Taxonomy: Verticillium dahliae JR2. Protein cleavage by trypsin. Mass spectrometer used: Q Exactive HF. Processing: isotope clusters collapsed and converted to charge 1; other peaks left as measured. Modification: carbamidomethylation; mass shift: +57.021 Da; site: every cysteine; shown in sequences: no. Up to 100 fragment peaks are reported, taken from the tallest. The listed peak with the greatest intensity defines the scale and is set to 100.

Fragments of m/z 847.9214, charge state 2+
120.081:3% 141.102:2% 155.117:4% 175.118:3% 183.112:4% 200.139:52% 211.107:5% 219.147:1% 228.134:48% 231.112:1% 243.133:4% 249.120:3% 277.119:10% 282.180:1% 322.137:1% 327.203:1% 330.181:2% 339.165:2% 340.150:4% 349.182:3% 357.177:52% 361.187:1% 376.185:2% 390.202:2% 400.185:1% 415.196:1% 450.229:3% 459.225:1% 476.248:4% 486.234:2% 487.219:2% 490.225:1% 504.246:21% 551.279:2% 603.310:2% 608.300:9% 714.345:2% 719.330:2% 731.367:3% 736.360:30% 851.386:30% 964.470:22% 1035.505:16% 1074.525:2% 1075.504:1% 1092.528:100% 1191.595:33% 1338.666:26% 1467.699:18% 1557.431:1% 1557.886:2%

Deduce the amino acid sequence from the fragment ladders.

The neutral mass calculated from the precursor m/z 847.9214 and charge 2+ is 1693.828 Da.

For the y series, read from the C-terminus and start from water plus a proton (19.018):
y1 175.118: +156.100 = R
y3 349.182: +174.064 = tentatively S + S
y4 450.229: +101.047 = T
y5 551.279: +101.050 = T
y6 608.300: +57.021 = G
y7 736.360: +128.060 = Q
y8 851.386: +115.026 = D
y9 964.470: +113.084 = L/I
y10 1035.505: +71.035 = A
y11 1092.528: +57.023 = G
y12 1191.595: +99.067 = V
y13 1338.666: +147.071 = F
y14 1467.699: +129.033 = E
Step from the final y ion to the whole peptide (MH+): 227.14 = a mass that would fit A + R, or L/I + N, or Q + V

For the b series, read from the N-terminus and start from a proton (1.007):
b2 228.134: +227.127 = a mass that would fit A + R, or L/I + N, or Q + V
b3 357.177: +129.043 = E
b4 504.246: +147.069 = F
b5 603.310: +99.064 = V
b? 731.367: +128.057 = a mass that would fit Q, or A + G

Sequence with mass gaps: [227.127]EFVGALDQGTT[174.064]R. L stands for leucine or isoleucine, which have the same mass.

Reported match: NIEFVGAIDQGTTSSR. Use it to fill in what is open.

Gap 227.127 -> NI (227.127)
Gap 174.064 -> SS (174.064)
Whole peptide: calculated 1693.827 Da, measured 1693.828.

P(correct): 99%
Peaks accounted for: F immonium (120.081), y1 (175.118), a2 (200.139), b2-NH3 (211.107), b2 (228.134), int(IE) (243.133), int(EF) (277.119), b3-H2O (339.165), b3-NH3 (340.150), y3 (349.182), b3 (357.177), int(EFV) (376.185), int(IEF) (390.202), y4 (450.229), a4 (476.248), b4-H2O (486.234), b4-NH3 (487.219), b4 (504.246), y5 (551.279), b5 (603.310), y6 (608.300), b7-NH3 (714.345), y7-NH3 (719.330), b7 (731.367), y7 (736.360), y8 (851.386), y9 (964.470), y10 (1035.505), y11-H2O (1074.525), y11-NH3 (1075.504), y11 (1092.528), y12 (1191.595), y13 (1338.666), y14 (1467.699)